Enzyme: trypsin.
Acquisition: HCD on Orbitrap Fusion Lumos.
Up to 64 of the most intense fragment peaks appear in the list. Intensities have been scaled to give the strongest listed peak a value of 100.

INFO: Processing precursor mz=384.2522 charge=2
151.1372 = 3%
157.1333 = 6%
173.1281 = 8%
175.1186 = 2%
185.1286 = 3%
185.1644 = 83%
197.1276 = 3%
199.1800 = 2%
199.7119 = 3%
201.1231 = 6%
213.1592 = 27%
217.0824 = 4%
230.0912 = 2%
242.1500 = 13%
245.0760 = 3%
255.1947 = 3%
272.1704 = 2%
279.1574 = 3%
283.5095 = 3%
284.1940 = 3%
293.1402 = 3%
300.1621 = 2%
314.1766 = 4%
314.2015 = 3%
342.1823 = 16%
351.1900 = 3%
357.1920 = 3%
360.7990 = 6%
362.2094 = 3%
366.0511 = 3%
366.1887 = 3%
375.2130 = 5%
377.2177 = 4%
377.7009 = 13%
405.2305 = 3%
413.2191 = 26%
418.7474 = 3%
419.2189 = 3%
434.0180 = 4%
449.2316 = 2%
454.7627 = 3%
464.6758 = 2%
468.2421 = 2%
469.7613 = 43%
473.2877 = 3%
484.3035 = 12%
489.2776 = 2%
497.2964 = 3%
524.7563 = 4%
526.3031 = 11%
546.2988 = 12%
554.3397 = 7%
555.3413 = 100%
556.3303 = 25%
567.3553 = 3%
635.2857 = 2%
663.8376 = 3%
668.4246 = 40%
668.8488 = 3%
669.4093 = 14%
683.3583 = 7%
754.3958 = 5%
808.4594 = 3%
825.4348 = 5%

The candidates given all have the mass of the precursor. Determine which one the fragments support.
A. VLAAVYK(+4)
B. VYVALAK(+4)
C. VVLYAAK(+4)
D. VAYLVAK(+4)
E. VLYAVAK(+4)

A.

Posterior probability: 0.95
Fragment annotation: y5 = 555.34 | a2 = 185.16 | y6 = 668.42 | b2 = 213.16 | int(AAV) = 242.15 | y4 = 484.30 | int(LA-CO) = 157.13 | y2 = 314.20 | int(LA) = 185.13 | y1 = 151.14 | b3 = 284.19